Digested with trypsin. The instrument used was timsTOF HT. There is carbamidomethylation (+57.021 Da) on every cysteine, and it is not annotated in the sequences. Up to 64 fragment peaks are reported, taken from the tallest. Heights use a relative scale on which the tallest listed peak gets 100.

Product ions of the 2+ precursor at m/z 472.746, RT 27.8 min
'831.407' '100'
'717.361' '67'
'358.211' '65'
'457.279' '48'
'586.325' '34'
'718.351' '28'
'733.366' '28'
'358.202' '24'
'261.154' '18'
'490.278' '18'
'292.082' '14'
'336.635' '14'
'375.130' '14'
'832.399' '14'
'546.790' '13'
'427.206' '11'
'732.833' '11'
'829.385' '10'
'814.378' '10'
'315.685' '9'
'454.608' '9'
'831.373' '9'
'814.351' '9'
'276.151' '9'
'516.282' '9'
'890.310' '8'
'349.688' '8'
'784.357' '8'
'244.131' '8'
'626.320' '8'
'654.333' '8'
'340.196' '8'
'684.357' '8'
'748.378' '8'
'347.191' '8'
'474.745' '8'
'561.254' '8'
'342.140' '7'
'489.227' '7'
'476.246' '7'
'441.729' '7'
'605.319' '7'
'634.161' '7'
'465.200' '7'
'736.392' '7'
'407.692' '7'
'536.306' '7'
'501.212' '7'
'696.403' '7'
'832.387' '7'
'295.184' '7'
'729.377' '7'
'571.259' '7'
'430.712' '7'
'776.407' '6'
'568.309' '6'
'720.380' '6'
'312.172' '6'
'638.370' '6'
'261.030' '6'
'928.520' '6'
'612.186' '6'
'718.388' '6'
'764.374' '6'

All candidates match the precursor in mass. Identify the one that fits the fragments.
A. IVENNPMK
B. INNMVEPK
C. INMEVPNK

Pick C, INMEVPNK.

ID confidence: 99%
Ion assignments: y7 at 831.41; y6 at 717.36; y3 at 358.21; y4 at 457.28; y5 at 586.33; y2 at 261.15; y7-NH3 at 814.38; y2-NH3 at 244.13; y7-NH3²⁺ at 407.69; y5-H2O at 568.31